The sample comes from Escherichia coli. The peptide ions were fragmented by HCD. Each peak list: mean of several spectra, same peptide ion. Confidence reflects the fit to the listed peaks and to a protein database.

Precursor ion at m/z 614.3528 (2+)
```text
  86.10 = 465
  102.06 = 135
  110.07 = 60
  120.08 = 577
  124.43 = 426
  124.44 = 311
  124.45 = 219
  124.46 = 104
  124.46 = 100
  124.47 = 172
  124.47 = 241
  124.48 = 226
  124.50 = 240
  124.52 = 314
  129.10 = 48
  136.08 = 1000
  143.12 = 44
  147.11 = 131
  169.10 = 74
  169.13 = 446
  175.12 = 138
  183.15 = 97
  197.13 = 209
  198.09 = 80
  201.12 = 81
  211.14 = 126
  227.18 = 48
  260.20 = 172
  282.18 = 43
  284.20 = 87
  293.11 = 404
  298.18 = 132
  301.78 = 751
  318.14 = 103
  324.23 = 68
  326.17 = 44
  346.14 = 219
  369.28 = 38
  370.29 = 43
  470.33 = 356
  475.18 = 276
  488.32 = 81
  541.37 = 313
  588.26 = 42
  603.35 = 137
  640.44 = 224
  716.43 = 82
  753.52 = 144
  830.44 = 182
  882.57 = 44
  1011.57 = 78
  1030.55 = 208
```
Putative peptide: E[Glu->pyro-Glu]AYELVAPILK - 99%
Molecular formula: C59H94N12O16
Monoisotopic mass: 1226.6911 Da
Residues whose order the peaks leave open: E1-Y3, P8-I9
Peaks accounted for: 136.08 imm. Y | 86.10 imm. L/I | 470.33 y4 | 541.37 y5 | 475.18 b4 | 640.44 y6 | 346.14 b3 | 260.20 y2 | 753.52 y7 | 102.06 imm. E | 147.11 y1 | 318.14 a3 | 284.20 internal-LVA | 324.23 internal-PIL | 129.10 y1-H2O | 882.57 y8 | 282.18 internal-API | 588.26 b5